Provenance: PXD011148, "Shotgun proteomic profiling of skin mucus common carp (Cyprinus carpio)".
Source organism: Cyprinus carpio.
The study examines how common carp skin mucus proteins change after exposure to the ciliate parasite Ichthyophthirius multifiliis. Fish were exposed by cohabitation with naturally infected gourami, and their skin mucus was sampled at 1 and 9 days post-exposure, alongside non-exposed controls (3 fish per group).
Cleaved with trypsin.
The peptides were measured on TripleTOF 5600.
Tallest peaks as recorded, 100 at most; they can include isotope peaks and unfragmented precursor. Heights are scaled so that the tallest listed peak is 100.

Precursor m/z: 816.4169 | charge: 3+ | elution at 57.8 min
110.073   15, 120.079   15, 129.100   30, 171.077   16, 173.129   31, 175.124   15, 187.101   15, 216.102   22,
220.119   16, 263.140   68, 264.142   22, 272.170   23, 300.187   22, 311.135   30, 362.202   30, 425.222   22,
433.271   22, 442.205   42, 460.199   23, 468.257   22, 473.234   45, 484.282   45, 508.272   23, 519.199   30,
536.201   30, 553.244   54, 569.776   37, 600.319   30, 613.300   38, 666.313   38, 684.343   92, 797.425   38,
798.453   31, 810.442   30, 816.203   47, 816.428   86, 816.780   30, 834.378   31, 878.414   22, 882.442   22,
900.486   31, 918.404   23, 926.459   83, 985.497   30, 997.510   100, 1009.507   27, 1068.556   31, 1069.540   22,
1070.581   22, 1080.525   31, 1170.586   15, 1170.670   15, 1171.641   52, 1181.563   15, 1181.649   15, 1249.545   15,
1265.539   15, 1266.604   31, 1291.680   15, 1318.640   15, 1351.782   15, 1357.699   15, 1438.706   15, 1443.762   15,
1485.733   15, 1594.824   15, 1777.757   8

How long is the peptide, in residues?
Length: 22 residues.

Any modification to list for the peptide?
Yes. Modification list: cyclisation to pyroglutamate on the N-terminus.

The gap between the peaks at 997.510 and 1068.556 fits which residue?
The match is alanine (A): gap 71.046, residue mass 71.037.

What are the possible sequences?
(pyro)-QAQNQLKSQEQLAAELAEHTAR
Certainty: 99%

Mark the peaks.
y_9 (997.510); y_6 (684.343); y_8 (926.459); b_5 (553.244); internal KSQE (473.234); internal AQNQ (442.205); b_6 (666.313); y_5 (613.300); y_7 (797.425); b_10 2+ (569.776); y_10 (1068.556); b_11 (1266.604); b_3 (311.135); b_5-NH3 (536.201); b_9 (1009.507); b_16 2+ (882.442); y_11 (1181.649); Imm-H (110.073); y_12-H2O (1291.680); y_13 (1438.706)

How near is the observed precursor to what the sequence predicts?
Calculated m/z 816.4140 implies an error of +3.6 ppm.

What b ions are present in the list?
b3, b5, b6, b9, b10, b11 and b16.

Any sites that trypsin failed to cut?
1 in total, after K7.

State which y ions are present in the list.
y5, y6, y7, y8, y9, y10, y11 and y13.